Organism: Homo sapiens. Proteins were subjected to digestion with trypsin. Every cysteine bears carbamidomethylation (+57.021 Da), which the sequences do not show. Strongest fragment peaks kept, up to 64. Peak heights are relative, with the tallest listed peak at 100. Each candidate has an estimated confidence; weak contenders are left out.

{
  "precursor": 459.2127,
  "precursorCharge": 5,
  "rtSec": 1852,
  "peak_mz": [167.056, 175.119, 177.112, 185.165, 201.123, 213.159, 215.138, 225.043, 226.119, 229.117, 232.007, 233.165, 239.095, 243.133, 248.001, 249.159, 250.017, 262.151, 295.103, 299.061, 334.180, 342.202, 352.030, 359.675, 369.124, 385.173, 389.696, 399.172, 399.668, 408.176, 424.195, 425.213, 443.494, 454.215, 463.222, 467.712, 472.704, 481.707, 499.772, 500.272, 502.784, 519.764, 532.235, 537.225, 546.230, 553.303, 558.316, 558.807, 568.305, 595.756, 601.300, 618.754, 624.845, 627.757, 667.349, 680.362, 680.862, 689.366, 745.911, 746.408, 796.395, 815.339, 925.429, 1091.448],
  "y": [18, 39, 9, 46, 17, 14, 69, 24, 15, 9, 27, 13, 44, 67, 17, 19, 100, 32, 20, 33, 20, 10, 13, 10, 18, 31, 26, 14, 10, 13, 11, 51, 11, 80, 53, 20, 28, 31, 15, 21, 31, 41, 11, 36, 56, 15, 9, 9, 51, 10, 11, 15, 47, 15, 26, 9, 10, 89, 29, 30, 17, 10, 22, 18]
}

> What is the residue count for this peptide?
The peptide has 18 residues.

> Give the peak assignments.
- y1, 175.119
- y2, 262.151
- y5(2+), 334.180
- y6-H2O(2+), 389.696
- b7-H2O(2+), 399.172
- b7-NH3(2+), 399.668
- b7(2+), 408.176
- y3, 425.213
- y7-H2O(2+), 454.215
- y7(2+), 463.222
- b8-H2O(2+), 472.704
- b8(2+), 481.707
- y8(2+), 519.764
- b9-H2O(2+), 537.225
- b9(2+), 546.230
- y4, 553.303
- y9(2+), 601.300
- b10-H2O(2+), 618.754
- b10(2+), 627.757
- y5, 667.349
- y6, 796.395
- b7, 815.339
- y7, 925.429
- b9, 1091.448

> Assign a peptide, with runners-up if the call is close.
EDHGRGYFEYIEENKYSR
Estimated confidence: 99%

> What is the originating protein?
Heterogeneous nuclear ribonucleoprotein U (HNRNPU, Q00839), residues 251 to 268.

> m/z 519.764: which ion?
m/z 519.764 is y8(2+): the last 8 residues (IEENKYSR), charge 2+.

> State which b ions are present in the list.
b7, b8, b9 and b10.